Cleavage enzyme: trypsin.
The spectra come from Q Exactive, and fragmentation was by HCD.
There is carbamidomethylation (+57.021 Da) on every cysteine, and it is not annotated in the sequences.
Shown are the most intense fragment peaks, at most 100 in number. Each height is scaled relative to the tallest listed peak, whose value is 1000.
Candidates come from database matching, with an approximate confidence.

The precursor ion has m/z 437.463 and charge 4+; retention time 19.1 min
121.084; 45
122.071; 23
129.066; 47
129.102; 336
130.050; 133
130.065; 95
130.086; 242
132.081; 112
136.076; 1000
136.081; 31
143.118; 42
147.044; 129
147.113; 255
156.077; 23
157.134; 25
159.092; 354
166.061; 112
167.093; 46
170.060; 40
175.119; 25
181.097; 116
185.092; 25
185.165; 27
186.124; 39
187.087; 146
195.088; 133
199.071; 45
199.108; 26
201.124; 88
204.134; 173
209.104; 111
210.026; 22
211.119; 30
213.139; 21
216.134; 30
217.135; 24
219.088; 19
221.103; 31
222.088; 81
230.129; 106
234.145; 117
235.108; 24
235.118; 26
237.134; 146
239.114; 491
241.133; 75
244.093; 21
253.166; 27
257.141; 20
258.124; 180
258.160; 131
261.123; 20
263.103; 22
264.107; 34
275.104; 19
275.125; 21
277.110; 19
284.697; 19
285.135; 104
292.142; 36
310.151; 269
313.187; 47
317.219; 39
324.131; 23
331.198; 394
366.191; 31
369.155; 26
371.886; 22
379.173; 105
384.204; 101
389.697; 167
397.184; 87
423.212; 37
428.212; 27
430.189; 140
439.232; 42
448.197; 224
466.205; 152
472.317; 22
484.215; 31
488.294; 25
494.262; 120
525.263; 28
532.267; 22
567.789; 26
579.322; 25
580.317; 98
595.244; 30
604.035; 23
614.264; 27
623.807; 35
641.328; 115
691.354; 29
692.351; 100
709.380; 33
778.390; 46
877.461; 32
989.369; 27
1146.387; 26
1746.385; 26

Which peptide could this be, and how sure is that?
{"THASSEAWVHFYPSK": "99%"}

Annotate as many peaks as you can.
129.10 [y1-H2O], 130.09 [y1-NH3], 136.08 [imm. Y], 147.11 [y1], 159.09 [imm. W], 185.09 [int PS], 209.10 [int HA], 211.12 [a2], 216.13 [y2-H2O], 221.10 [b2-H2O], 230.13 [int AW-CO], 234.15 [y2], 237.13 [int VH], 239.11 [b2], 257.14 [int HF-CO], 258.12 [int AW], 261.12 [int YP], 285.14 [int HF], 292.14 [b3-H2O], 310.15 [b3], 313.19 [y3-H2O], 331.20 [y3], 379.17 [b4-H2O], 384.20 [int VHF], 389.70 [y6^2], 397.18 [b4], 423.21 [int WVH], 439.23 [y7^2], 448.20 [int HFY], 466.21 [b5-H2O], 484.22 [b5], 494.26 [y4], 532.27 [y8^2], 567.79 [y9^2], 595.24 [b6-H2O], 641.33 [y5], 778.39 [y6], 877.46 [y7]